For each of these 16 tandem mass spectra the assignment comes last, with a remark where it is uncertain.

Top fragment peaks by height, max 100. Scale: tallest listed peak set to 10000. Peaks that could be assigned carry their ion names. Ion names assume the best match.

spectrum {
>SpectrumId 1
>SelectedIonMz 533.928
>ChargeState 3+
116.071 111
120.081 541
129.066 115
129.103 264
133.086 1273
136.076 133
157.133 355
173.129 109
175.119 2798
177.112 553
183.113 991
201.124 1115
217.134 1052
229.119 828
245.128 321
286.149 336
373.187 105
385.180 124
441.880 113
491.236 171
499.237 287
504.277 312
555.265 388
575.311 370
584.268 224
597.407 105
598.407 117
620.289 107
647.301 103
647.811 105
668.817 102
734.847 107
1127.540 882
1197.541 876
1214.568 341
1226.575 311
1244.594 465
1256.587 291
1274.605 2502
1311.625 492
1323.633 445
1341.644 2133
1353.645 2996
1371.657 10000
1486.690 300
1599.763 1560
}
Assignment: not identified

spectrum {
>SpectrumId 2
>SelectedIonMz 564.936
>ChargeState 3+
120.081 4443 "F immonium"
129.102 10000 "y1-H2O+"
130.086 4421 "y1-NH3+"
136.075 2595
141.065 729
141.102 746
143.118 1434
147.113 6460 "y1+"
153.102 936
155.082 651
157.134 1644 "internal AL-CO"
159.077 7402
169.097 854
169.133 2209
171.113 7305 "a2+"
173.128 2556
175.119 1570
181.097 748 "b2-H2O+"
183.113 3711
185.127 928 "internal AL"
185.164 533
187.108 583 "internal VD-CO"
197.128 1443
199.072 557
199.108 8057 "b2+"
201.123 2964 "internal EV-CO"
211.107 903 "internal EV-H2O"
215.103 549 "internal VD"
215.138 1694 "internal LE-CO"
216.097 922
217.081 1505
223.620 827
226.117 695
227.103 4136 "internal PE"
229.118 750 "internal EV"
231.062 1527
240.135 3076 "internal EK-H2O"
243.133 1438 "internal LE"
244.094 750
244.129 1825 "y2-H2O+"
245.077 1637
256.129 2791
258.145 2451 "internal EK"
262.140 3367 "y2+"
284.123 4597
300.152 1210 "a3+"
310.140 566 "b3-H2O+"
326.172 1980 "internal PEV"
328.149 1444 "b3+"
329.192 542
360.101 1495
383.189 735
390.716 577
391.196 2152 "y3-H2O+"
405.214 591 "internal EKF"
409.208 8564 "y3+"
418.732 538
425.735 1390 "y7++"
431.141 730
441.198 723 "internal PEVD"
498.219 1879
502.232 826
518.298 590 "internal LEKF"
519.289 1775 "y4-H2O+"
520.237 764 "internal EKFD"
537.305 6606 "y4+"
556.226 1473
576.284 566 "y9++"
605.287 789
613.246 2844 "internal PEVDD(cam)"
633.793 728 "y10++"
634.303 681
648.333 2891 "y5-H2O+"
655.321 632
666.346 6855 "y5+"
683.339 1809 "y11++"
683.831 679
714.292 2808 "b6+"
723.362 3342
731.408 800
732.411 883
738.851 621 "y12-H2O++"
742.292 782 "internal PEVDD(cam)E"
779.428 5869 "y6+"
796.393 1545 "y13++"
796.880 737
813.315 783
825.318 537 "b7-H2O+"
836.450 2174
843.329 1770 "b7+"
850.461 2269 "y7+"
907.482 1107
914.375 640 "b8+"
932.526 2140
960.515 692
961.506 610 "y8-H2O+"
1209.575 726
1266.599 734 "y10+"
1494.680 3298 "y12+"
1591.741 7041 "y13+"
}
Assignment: TPEVDD(cam)EALEKFDK
Match confidence: low
Lower-ranked matches: TPEVDDE(cam)ALEKFDK - very low; TPEVD(cam)DEALEKFDK - very low

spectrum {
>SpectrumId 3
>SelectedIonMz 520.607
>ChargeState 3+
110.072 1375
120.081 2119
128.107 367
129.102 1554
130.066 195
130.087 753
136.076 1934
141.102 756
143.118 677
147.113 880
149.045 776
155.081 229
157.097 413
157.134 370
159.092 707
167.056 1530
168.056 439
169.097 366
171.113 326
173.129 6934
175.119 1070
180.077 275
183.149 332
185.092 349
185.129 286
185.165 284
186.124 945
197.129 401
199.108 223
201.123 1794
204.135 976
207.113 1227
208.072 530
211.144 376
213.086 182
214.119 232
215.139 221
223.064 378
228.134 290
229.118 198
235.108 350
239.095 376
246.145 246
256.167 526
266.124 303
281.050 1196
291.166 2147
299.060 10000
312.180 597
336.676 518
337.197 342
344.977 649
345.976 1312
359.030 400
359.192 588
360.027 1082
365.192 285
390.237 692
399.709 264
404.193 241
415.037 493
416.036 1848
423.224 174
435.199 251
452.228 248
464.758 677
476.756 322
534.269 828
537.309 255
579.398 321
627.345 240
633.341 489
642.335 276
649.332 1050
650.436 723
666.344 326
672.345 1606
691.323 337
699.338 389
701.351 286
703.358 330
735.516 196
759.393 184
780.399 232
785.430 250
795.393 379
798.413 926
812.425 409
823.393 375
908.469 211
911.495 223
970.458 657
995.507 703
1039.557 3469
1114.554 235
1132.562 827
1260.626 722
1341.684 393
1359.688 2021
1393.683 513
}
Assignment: none found

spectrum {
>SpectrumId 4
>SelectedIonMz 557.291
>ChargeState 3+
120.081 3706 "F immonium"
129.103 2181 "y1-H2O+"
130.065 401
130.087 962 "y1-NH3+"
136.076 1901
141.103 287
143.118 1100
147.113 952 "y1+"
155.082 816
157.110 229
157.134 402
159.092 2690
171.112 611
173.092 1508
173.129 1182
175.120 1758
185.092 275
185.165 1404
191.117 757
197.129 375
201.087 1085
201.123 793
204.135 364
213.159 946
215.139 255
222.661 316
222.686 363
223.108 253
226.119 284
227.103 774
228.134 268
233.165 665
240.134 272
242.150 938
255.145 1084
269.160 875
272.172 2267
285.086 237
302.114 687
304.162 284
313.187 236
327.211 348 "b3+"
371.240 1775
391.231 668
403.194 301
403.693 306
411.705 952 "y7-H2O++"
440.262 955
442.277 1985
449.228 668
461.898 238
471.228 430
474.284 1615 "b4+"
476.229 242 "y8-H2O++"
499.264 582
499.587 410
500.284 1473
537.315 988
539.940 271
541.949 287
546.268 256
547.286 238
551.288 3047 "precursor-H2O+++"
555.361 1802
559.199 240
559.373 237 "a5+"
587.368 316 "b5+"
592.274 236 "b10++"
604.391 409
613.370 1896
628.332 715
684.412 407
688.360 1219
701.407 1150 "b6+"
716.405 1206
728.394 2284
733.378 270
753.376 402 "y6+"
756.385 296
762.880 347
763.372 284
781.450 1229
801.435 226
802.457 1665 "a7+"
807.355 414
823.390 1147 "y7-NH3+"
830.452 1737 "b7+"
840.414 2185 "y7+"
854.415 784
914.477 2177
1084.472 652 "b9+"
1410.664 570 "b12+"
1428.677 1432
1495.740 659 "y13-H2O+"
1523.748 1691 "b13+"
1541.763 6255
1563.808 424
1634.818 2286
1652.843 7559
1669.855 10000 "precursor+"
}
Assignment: RLGFLNESEVVQLK plus a calcium ion in place of two protons (+37.947 Da), site not determined
Match confidence: high

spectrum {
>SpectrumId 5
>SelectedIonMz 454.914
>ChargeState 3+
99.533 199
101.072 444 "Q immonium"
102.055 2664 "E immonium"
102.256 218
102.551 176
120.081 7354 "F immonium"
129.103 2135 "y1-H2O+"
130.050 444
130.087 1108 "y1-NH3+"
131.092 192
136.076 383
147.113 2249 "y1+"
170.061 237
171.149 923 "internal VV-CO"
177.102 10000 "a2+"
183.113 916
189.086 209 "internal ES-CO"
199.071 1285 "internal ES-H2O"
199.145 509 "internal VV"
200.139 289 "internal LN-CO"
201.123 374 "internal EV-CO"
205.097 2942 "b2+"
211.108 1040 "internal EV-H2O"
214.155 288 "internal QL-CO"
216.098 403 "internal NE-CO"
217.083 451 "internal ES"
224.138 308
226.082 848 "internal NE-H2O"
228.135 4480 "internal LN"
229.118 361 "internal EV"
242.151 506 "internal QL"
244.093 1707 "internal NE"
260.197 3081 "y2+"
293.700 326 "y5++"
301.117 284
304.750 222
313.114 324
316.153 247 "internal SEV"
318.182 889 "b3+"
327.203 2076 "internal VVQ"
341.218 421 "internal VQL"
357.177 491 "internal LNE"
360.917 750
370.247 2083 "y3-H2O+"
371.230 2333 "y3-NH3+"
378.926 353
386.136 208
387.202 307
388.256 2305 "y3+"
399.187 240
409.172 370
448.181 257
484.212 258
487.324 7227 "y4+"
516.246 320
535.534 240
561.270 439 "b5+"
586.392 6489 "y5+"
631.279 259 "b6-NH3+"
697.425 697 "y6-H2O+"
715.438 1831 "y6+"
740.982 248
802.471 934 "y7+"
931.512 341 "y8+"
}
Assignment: GFLNESEVVQLK
Match confidence: very high

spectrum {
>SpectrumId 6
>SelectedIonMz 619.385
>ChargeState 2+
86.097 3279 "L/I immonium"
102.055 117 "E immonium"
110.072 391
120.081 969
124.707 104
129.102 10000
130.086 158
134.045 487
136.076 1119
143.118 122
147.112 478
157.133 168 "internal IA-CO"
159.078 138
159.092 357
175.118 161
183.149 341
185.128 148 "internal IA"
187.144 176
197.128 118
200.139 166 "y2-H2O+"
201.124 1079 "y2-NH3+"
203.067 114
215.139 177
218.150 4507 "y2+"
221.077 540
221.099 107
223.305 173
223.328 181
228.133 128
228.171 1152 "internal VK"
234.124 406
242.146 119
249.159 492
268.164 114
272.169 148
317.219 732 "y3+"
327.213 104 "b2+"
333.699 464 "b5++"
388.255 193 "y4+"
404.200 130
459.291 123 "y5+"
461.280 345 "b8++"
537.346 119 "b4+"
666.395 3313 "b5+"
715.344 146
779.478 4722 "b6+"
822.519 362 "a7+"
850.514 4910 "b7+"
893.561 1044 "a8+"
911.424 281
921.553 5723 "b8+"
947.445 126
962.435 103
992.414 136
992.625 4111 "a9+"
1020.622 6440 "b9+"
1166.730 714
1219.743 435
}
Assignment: (cam)-RLPIEIAAVKA
Match confidence: low

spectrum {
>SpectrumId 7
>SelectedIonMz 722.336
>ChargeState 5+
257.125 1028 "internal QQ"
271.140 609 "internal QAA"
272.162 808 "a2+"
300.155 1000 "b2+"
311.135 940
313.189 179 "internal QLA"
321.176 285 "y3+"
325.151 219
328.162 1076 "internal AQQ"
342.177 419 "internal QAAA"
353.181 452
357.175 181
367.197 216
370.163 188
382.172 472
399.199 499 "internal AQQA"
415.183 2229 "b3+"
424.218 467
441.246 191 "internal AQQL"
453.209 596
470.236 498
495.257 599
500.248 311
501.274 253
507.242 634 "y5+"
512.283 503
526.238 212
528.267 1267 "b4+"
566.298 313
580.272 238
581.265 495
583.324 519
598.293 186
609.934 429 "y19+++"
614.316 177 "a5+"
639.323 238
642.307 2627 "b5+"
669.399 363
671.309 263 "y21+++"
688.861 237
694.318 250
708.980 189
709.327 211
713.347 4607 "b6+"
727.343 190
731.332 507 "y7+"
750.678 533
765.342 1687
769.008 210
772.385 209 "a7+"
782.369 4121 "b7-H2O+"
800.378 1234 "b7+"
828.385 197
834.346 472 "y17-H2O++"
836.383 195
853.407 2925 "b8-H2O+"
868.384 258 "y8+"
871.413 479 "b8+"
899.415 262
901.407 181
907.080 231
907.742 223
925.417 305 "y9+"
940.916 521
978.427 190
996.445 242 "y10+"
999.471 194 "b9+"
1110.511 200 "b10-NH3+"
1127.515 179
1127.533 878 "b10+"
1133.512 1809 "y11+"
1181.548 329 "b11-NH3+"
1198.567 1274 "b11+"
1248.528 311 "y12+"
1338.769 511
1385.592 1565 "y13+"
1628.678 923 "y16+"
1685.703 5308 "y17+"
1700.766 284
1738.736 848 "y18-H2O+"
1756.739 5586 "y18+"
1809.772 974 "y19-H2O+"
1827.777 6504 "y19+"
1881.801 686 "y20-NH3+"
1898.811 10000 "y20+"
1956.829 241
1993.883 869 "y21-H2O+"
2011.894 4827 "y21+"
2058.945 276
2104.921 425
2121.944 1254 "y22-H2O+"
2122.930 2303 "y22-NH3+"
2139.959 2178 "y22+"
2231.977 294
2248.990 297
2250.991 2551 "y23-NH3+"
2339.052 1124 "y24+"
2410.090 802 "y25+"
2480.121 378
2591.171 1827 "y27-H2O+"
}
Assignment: (cam)-IEDLNASAQQAAAQQLAAAGGADHDHAGHSHGESSK
Match confidence: moderate

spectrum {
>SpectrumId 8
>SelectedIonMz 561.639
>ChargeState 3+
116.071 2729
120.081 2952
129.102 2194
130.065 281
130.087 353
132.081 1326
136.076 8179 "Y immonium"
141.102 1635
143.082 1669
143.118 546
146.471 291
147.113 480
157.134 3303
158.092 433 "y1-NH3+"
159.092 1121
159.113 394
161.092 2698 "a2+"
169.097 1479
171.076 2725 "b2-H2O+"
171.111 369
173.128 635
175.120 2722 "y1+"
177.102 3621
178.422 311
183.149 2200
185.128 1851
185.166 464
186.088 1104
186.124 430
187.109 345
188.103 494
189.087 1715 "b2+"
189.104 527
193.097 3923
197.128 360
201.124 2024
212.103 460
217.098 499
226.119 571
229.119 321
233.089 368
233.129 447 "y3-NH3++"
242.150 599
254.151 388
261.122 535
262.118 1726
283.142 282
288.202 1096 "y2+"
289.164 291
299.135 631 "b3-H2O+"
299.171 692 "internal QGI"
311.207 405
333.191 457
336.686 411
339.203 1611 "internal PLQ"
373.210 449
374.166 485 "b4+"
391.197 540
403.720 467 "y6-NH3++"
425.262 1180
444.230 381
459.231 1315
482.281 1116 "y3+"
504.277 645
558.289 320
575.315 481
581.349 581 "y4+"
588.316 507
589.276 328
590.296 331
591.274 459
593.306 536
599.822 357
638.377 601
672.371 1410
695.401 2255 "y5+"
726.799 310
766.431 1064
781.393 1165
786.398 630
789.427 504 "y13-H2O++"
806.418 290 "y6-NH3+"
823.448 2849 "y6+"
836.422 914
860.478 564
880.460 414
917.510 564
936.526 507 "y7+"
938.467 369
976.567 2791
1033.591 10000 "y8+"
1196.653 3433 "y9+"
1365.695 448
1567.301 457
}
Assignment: STQGIYPLQNVH(cam)IR
Match confidence: moderate

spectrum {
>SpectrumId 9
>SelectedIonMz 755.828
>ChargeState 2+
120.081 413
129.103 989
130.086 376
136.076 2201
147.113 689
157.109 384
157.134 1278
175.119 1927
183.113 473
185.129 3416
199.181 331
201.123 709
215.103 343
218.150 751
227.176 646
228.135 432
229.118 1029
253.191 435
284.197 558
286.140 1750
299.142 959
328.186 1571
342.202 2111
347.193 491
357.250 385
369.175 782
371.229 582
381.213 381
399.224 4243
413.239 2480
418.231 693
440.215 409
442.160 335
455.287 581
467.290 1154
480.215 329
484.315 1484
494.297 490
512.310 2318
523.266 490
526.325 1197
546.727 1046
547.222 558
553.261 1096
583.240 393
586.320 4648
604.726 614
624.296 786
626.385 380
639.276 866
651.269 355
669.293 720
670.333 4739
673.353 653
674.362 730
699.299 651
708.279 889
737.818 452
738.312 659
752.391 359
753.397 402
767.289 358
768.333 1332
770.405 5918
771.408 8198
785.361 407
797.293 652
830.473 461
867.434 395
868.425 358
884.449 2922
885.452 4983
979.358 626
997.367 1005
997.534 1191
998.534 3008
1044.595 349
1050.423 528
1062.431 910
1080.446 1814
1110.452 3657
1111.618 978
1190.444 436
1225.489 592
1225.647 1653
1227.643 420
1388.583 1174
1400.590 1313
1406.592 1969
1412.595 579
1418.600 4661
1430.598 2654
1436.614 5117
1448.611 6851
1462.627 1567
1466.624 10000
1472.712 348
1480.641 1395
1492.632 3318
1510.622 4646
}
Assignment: not identified

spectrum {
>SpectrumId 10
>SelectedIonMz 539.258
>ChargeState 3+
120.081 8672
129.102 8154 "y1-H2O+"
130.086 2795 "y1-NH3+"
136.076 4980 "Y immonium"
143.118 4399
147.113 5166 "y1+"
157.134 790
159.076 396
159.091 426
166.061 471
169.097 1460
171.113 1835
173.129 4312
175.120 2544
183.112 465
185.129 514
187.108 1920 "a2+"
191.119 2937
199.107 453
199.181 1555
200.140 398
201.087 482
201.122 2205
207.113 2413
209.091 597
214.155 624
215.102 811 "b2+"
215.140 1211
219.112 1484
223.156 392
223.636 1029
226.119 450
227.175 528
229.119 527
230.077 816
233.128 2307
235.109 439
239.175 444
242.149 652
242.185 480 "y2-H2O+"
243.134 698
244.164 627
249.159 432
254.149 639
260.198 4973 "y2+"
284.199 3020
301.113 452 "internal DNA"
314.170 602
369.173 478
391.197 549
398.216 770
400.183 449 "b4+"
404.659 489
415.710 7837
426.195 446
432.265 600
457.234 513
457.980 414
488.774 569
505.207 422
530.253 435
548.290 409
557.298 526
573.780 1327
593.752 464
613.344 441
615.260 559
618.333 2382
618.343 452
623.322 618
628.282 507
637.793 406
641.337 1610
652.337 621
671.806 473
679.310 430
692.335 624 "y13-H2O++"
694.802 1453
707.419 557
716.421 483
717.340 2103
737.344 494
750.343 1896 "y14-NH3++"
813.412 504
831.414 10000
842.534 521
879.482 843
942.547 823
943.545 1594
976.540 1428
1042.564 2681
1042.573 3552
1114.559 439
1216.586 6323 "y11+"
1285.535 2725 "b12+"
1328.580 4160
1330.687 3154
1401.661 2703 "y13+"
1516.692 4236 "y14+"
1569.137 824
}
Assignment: VDNAIAADTVYNAIK with a calcium ion in place of two protons (+37.947 Da); the site is not settled
Match confidence: high

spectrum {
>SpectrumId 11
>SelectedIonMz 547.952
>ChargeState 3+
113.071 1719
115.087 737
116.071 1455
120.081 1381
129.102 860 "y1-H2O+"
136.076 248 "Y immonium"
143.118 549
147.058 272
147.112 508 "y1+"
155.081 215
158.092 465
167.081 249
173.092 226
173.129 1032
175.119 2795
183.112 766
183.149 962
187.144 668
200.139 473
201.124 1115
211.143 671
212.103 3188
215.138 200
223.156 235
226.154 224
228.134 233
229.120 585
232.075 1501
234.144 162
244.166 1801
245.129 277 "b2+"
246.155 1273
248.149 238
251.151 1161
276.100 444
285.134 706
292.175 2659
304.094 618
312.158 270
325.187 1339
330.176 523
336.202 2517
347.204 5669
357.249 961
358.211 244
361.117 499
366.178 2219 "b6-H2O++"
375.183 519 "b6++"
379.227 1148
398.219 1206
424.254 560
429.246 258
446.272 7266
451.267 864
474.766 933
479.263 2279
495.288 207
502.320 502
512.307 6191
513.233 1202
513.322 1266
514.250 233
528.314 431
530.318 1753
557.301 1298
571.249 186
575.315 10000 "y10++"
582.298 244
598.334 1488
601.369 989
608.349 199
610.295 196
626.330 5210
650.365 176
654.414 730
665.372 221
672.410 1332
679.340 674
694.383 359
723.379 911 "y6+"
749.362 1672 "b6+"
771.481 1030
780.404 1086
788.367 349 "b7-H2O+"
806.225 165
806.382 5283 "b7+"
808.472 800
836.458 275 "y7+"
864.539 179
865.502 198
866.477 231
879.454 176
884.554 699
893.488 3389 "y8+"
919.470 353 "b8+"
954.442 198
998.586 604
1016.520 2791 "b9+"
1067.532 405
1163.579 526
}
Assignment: LMM(ox)TQKGLPSTYQK
Match confidence: low

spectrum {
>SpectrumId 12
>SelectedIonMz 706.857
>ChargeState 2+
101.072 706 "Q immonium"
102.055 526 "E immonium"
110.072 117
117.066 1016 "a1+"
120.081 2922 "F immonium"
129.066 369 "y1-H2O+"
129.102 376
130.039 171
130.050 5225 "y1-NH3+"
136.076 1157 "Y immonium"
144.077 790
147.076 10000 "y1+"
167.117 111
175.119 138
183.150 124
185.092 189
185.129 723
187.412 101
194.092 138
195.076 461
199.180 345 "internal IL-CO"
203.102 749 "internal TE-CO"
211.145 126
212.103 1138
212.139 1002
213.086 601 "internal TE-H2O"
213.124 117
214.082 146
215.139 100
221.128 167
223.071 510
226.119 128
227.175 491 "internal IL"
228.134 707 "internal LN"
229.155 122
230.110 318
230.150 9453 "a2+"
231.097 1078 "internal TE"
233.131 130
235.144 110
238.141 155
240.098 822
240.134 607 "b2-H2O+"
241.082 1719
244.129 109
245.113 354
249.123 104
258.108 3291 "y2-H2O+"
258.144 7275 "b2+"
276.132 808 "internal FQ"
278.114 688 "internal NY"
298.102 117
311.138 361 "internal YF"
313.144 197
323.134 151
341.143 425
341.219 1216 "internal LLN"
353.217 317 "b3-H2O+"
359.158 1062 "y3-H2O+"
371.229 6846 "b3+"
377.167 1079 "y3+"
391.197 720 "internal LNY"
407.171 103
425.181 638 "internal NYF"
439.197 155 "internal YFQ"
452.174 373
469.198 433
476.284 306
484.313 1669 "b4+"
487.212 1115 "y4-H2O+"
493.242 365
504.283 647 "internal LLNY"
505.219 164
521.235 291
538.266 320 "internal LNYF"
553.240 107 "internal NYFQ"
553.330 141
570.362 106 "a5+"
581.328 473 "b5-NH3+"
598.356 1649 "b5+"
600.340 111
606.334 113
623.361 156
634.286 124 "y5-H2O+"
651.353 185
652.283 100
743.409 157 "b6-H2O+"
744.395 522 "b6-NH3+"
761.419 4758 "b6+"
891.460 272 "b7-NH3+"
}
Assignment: (cam)-SILLNYFQTEQ
Match confidence: moderate

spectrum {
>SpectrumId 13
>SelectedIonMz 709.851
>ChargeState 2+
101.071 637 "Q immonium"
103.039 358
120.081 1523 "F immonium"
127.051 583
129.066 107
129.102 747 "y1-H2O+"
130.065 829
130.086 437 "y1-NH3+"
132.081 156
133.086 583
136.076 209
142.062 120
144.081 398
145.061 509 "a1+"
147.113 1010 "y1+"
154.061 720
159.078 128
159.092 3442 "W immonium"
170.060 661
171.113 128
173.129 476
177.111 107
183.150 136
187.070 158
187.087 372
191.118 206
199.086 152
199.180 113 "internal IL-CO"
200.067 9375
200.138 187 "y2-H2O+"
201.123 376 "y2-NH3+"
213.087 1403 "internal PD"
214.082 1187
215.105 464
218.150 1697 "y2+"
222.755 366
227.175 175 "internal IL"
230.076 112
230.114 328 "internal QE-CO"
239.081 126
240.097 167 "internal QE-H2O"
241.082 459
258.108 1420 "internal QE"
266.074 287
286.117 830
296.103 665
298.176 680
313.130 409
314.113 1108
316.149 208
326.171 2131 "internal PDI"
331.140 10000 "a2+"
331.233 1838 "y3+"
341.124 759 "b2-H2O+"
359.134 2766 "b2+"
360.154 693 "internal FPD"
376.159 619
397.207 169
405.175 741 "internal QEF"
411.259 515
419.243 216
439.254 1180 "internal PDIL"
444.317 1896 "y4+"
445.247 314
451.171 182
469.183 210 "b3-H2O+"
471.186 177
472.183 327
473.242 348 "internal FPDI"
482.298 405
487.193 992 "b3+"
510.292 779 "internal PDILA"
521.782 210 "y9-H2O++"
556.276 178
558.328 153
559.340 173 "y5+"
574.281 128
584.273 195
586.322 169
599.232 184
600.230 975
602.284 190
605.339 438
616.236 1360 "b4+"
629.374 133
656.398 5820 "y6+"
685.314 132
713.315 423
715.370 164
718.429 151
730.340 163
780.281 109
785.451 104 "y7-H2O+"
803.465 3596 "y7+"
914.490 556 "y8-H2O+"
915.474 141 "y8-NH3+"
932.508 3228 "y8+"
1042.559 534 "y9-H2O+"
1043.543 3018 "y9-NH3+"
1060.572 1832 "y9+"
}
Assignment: (cam)-DWQEFPDILAK
Match confidence: moderate
Lower-ranked matches: D(cam)WQEFPDILAK - very low

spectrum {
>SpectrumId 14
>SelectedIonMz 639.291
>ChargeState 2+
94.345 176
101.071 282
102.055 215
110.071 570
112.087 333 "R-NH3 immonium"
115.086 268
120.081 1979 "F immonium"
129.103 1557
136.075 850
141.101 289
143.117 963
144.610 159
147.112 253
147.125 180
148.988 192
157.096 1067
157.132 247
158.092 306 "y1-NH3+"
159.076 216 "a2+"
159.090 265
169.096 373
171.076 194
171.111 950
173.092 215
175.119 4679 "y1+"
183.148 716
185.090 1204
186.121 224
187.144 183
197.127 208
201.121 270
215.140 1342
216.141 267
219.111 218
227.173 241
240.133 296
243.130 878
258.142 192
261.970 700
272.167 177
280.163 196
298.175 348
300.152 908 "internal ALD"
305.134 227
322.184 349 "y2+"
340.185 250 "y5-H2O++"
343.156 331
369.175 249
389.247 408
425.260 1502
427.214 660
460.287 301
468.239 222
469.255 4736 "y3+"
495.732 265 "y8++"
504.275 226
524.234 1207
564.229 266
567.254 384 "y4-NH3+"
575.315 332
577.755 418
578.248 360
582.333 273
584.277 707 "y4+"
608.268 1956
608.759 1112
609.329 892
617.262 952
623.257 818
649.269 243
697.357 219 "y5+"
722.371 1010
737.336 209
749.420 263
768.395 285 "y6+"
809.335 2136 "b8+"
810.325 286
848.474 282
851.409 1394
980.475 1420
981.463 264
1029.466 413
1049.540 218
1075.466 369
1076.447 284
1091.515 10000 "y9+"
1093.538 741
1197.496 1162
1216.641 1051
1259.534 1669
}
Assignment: ADTAEALDFFR plus a sodium ion in place of a proton (+21.982 Da), site not determined
Match confidence: high

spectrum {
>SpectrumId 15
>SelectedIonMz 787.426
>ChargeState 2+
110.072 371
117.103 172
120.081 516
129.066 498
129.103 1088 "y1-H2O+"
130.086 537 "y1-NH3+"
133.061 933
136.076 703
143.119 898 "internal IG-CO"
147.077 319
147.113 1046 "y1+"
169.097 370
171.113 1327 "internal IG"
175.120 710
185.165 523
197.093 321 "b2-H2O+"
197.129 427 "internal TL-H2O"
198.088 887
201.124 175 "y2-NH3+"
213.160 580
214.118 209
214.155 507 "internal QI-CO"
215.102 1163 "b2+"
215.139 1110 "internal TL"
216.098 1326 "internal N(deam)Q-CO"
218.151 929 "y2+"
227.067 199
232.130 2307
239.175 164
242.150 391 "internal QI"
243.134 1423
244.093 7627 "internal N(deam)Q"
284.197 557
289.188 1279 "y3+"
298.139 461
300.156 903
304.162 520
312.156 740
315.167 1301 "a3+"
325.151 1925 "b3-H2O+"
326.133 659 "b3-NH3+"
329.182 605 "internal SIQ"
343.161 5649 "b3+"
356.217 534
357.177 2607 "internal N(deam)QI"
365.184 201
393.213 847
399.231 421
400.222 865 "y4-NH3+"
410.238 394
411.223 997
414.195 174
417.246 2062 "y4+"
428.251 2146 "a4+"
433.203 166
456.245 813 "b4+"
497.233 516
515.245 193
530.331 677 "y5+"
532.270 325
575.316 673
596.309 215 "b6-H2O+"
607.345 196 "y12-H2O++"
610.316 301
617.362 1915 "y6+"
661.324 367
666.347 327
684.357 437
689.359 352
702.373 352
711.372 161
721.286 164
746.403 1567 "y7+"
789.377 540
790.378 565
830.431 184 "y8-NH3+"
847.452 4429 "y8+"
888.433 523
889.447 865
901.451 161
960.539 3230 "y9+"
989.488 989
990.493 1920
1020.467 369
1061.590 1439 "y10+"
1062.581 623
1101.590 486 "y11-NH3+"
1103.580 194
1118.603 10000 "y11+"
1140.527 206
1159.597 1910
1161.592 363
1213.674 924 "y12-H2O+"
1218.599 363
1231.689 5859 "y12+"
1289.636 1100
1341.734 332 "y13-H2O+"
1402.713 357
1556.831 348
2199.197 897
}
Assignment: VN(deam)QIGTLTESIQAAK
Match confidence: very high

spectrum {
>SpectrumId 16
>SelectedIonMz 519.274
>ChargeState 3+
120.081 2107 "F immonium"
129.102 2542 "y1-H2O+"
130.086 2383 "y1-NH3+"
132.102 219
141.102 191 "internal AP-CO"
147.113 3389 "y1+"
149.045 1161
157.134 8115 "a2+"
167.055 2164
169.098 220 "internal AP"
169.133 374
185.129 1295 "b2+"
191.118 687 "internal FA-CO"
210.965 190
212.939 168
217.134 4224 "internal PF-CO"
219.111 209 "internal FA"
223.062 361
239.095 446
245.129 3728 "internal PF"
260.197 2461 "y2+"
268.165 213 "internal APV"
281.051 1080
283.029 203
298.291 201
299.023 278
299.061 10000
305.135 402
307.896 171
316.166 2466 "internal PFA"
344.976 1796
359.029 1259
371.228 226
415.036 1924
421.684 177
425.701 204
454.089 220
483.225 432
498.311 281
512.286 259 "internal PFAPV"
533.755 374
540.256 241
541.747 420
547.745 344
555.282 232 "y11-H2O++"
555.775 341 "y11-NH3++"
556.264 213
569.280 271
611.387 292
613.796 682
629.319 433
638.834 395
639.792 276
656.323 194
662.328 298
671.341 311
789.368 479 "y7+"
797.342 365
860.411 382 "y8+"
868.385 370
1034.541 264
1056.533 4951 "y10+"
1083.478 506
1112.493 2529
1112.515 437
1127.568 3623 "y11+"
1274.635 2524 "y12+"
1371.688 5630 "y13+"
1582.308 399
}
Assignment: ALPFAPVASGFSEIK, carrying a sodium ion in place of a proton (+21.982 Da) at an undetermined site
Match confidence: high

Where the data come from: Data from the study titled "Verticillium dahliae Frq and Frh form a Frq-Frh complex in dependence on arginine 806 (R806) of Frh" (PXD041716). The sample analysed here came from Verticillium dahliae JR2. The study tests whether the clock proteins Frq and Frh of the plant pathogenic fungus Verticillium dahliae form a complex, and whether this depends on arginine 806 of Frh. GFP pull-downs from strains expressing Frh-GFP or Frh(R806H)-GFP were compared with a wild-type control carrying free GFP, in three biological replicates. The peptides come from proteins digested with trypsin. Mass spectrometer used: Q Exactive HF. The software merged each recognised isotope cluster into one peak at charge 1.